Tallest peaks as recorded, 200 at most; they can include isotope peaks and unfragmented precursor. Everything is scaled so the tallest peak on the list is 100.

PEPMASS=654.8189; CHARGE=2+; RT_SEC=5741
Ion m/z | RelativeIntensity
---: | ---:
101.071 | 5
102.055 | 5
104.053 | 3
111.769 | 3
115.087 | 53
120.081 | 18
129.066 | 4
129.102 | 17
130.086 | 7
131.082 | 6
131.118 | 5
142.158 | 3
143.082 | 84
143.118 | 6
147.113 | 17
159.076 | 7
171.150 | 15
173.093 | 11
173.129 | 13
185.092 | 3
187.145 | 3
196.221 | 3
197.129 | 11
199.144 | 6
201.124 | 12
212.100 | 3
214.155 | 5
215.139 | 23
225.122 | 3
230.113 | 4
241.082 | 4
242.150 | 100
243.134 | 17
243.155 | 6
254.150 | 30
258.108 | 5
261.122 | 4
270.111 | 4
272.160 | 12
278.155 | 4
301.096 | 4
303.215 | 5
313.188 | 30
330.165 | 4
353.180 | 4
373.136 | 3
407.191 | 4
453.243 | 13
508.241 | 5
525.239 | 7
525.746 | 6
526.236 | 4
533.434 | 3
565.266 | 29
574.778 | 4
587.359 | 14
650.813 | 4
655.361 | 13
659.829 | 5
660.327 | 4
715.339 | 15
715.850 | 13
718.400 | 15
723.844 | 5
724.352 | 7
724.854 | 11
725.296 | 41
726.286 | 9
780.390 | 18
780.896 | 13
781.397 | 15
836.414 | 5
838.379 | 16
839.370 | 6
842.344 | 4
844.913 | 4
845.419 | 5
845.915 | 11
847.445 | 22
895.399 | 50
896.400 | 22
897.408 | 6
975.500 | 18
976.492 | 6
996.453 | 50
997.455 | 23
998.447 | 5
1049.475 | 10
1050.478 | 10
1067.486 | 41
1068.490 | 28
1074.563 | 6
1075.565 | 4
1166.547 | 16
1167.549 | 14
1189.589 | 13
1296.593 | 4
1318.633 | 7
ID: (carb)-VVATGLC(cam)GTEMK
Confidence: 99%
Modifications: carbamylation on the N-terminus and carbamidomethylation on C7
Elemental formula: C53H93N15O19S2
Monoisotopic mass: 1307.6214 Da
Precursor mass error: +1.4 ppm
Cleavages seen: 11 of 11
From protein: Alcohol dehydrogenase 6 (ADH6, P28332)
Residues: 41-52
Residues whose order the peaks leave open: none
Fragment ions: 147.113: y1; 278.155: y2; 407.191: y3; 508.241: y4; 565.266: y5; 725.296: y6; 838.379: y7; 895.399: y8; 996.453: y9; 1067.486: y10; 1166.547: y11; 143.082: b1; 242.150: b2; 313.188: b3; 129.102: y1-H2O; 130.086: y1-NH3; 1049.475: y10-H2O; 525.239: y10-H2O^2+; 574.778: y11-H2O^2+; 453.243: b5-H2O; 115.087: a1; 214.155: a2; 173.093: internal AT; 230.113: internal ATG; 102.055: E immonium; 104.053: M immonium; 243.155: b2 M+1; 525.746: y10-H2O^2+ M+1; 896.400: y8 M+1; 897.408: y8 M+2; 997.455: y9 M+1; 1050.478: y10-H2O M+1; 1068.490: y10 M+1; 1167.549: y11 M+1
Further peaks fit a co-eluting peptide: ASLELQEDVQEMNAVRK (3+, m/z 654.00): 159.076: b2; 272.160: b3; 303.215: y2; 587.359: y5; 718.400: y6; 847.445: y7; 975.500: y8

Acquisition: Species sampled: Homo sapiens. Recorded for this sample: method: Q Exactive, LC-MS/MS. For digestion, trypsin was used. Precursor fragmentation: HCD.